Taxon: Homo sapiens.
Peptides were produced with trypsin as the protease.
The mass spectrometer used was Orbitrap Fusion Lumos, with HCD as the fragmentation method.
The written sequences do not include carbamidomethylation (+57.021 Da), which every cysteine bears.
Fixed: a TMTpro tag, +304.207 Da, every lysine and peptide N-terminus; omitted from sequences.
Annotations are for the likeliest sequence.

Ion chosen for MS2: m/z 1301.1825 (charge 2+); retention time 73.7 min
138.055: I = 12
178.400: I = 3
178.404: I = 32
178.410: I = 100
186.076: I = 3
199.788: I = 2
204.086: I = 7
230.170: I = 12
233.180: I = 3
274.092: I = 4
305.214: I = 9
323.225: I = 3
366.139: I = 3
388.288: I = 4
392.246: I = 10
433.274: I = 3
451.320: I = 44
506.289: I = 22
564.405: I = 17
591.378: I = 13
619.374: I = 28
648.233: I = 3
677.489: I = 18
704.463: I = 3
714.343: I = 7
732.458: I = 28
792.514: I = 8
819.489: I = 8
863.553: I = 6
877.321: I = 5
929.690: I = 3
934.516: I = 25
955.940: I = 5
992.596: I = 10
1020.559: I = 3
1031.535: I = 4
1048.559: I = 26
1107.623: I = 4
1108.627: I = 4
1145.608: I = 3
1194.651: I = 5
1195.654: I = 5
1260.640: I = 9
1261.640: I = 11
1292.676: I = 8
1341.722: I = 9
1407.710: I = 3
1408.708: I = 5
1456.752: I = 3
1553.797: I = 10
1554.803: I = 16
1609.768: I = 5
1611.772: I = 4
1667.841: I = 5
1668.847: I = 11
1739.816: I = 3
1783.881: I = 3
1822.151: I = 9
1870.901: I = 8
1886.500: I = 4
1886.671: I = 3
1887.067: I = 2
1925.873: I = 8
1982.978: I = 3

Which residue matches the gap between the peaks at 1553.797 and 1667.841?
A difference of 114.044 is observed; it matches asparagine (N), residue mass 114.043.

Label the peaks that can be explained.
y1 +K: 451.320
y2 +I: 564.405
y3 +I: 677.489
y4 +D: 792.514
y5 +A: 863.553
y6 +E: 992.596
y7 +D: 1107.623
y8 +S: 1194.651
y9 +F: 1341.722
y10 +D: 1456.752
y11 +P: 1553.797
y12 +N: 1667.841
y15 +LSD: 1982.978
b1 +S: 392.246
b2 +N: 506.289
b3 +I: 619.374
b4 +L: 732.458
b5 +S: 819.489
b6 +D: 934.516
b7 +N: 1048.559
b8 +P: 1145.608
b9 +D: 1260.640
b10 +F: 1407.710
b12 +SD: 1609.768
b7-NH3: 1031.535
a3: 591.378
a4: 704.463
a7: 1020.559
parent-NH3²⁺: 1292.676
tag ion: 305.214
y7 isotope: 1108.627
y8 isotope: 1195.654
b9 isotope: 1261.640
y11 isotope: 1554.803

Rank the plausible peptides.
  SNILSDNPDFSDEADIIK (almost certain, 99%)